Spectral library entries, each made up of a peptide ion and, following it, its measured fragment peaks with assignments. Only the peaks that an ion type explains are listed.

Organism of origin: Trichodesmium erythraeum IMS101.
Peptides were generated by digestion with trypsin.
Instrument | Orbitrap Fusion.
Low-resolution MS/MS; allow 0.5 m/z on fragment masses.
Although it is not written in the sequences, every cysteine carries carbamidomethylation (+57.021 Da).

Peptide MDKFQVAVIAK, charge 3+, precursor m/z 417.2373
147.1 [62.9] <y1> / 201.1 [21.6] <y2-NH3> / 218.1 [100.0] <y2> / 331.1 [81.4] <y3> /
358.1 [19.2] <b3-NH3> / 375.1 [30.3] <b3 or b6++> / 430.2 [38.0] <y4> / 501.2 [49.9] <y5> /
600.3 [15.1] <y6> / 650.2 [19.2] <b5>
Match probability: 99%

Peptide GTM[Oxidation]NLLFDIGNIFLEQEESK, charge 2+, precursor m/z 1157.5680
234.1 [61.5] <y2> / 306.0 [28.2] <b3> / 345.1 [37.8] <y3-H2O> / 492.0 [34.2] <y4> /
516.1 [100.0] <b5-NH3> / 533.3 [25.4] <b5> / 629.2 [30.1] <b6-NH3> / 646.4 [23.6] <b6> /
749.2 [23.4] <y6> / 835.4 [43.2] <y14++> / 862.3 [75.3] <y7> / 890.3 [30.0] <b8-H2O> /
1009.4 [32.8] <y8> / 1293.5 [54.4] <y11> / 1294.4 [38.4] <y11 isotope> / 1406.5 [32.7] <y12> /
1668.6 [28.6] <y14> / 1669.8 [33.0] <y14 isotope>
Match probability: 99%

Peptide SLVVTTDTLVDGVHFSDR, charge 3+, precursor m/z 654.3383
157.0 [21.6] <y1-H2O> / 173.1 [100.0] <a2> / 175.1 [36.9] <y1> / 201.1 [74.3] <b2> /
300.1 [45.8] <b3> / 331.1 [15.4] <y5++> / 377.2 [16.5] <y3> / 516.1 [26.1] <y9++> /
524.1 [39.3] <y4> / 661.2 [55.1] <y5> / 662.2 [20.8] <y5 isotope> / 680.8 [17.2] <y12++> /
719.8 [17.8] <b14++> / 760.3 [15.9] <y6> / 799.3 [15.1] <b8-H2O or y7-H2O> / 817.3 [73.3] <y7> /
818.3 [26.9] <y7 isotope> / 932.4 [76.7] <y8> / 933.3 [40.7] <y8 isotope> / 1031.4 [60.4] <y9> /
1032.4 [46.9] <y9 isotope> / 1245.6 [14.4] <y11>
Match probability: 99%

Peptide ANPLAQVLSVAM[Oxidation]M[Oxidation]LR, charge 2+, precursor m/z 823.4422
186.1 [47.8] <b2> / 271.1 [25.6] <y2-NH3> / 379.1 [21.6] <b4-NH3> / 450.2 [20.0] <b5-NH3> /
467.0 [21.9] <b5> / 578.2 [36.4] <b6-NH3> / 653.2 [75.2] <y5> / 694.3 [25.0] <b7> /
752.3 [37.7] <y6> / 807.3 [27.3] <b8> / 839.2 [60.9] <y7> / 952.4 [31.3] <y8> /
1034.5 [24.2] <y9-NH3> / 1051.5 [100.0] <y9> / 1052.6 [52.5] <y9 isotope> / 1250.6 [43.3] <y11>
Match probability: 99%